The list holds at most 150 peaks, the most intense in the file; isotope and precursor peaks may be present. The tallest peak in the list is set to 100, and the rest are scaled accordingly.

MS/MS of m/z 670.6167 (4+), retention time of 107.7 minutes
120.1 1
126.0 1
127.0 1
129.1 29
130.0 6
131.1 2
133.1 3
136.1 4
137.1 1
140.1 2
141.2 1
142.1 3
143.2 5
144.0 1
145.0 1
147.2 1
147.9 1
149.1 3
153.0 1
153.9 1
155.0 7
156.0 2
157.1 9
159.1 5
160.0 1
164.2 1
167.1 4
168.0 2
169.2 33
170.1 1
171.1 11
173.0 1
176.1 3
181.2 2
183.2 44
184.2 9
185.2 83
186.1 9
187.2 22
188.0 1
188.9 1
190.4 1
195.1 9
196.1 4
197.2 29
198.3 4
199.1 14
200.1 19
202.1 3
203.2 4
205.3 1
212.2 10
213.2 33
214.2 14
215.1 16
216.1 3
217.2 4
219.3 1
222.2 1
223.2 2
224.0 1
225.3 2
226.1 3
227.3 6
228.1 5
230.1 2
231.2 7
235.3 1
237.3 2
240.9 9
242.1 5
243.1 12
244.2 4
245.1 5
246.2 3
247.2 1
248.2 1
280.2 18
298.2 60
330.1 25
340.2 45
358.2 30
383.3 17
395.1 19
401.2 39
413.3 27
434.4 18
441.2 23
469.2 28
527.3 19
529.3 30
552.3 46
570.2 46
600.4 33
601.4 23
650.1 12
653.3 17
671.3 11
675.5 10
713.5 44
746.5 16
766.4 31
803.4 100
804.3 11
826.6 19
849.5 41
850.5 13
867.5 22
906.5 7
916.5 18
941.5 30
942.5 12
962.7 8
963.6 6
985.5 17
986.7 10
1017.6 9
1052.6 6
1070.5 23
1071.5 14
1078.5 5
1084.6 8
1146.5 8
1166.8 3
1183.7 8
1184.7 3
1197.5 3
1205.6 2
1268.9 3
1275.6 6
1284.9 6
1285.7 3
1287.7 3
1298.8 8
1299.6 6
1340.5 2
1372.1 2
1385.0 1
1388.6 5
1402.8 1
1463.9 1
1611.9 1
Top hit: IVDDLAKIEAEIADLEDILAKPER - high, 99%
Modified residues: none
Chemical formula: C118H199N29O41
Precursor error: -0.0 ppm
Bonds covered: 13 of 23
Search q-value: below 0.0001
Fragment matches: 157.1 (y1-H2O), 185.2 (a2), 195.1 (b2-H2O), 213.2 (b2), 401.2 (y3), 529.3 (y4), 600.4 (y5), 650.1 (y11++), 713.5 (y6), 746.5 (y20+++), 826.6 (y7), 906.5 (y16++), 941.5 (y8), 942.5 (y8 13C), 1052.6 (y9-H2O), 1070.5 (y9), 1071.5 (y9 13C), 1183.7 (y10), 1184.7 (y10 13C), 1298.8 (y11), 1299.6 (y11 13C), 1611.9 (y14)

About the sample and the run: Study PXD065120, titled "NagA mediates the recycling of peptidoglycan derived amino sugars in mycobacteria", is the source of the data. The sample originates from Mycolicibacterium smegmatis. Experimental condition: material: whole cells; medium: Middlebrook 7H9; time: mid-exponential phase (OD600 0.8); genotype: wild type. The protein sample was treated with trypsin for digestion. Spectra from Orbitrap Fusion. The fragment scans are low resolution (about ±0.5 m/z).